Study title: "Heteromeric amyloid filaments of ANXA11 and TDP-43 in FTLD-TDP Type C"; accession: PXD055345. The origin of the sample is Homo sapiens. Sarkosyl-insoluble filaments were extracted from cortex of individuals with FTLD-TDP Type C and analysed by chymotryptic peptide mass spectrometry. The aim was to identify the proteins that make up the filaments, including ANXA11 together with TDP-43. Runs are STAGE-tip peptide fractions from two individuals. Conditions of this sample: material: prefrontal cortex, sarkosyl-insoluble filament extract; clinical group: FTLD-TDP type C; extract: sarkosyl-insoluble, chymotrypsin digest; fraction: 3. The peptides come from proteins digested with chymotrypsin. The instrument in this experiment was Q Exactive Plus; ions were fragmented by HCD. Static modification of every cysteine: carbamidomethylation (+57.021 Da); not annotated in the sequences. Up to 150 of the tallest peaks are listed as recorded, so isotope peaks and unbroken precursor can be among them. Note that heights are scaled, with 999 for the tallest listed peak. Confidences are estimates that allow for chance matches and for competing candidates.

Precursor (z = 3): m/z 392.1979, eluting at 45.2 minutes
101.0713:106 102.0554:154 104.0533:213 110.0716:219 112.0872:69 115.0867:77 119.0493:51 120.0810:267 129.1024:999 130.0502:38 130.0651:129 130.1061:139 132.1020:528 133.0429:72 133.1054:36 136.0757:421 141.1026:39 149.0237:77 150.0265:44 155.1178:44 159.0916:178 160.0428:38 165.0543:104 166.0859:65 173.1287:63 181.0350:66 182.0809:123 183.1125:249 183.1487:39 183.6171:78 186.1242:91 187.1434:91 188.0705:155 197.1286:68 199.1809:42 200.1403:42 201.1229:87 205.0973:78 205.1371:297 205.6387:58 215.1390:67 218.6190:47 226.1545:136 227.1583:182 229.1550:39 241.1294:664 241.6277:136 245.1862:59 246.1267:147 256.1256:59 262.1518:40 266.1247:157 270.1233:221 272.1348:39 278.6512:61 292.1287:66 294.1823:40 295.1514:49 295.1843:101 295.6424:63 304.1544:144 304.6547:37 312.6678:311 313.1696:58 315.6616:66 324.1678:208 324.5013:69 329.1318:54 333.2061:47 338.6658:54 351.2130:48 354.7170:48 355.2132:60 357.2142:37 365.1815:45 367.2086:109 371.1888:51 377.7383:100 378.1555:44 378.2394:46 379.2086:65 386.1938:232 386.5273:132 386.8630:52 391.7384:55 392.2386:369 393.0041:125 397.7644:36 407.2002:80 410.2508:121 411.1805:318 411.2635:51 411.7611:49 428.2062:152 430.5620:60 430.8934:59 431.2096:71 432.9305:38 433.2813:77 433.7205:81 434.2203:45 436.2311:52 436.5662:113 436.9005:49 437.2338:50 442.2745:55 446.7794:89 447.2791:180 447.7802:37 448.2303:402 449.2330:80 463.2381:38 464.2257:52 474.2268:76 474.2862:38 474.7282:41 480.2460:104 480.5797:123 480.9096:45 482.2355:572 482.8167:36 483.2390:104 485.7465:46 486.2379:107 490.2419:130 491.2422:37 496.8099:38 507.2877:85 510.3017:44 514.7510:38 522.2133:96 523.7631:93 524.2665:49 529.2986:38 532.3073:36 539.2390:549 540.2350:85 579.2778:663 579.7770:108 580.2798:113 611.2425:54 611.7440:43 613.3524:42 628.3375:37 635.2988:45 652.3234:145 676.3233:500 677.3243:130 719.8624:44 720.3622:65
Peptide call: QVRDPMRSW
Reliability: firm
Modified residues: none
Formula: C50H79N17O14S
Calculated mass: 1173.5713 Da
Matched intensity: 24%
Bonds covered: 6 of 8
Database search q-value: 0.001
Taxon: Homo sapiens
Observed mass: 1173.572 Da
Residues the ladder does not order: R3-D4, P5-M6
Fragment assignments: b4-H2O^2 at 241.13, b4-NH3 at 482.24, y5 at 676.32, y3 at 448.23, precursor-H2O^3 at 386.19, imm. M at 104.05, imm. W at 159.09, precursor-H2O^3 isotope at 386.53, y5 isotope at 677.32, b3-NH3 at 367.21, a1 at 101.07, b4-NH3 isotope at 483.24, y8^2 at 523.76, b7-NH3^2 at 433.72, y3 isotope at 449.23, y1 at 205.10, b3-H2O^2 at 183.62, y7^2 at 474.23, imm. R-NH3 at 112.09, y2 at 292.13, y5^2 at 338.67, precursor-H2O^3 2nd isotope at 386.86, y8^2 isotope at 524.27, b8^2 at 485.75, b7-NH3^2 isotope at 434.22, a2 at 200.14, y7^2 isotope at 474.73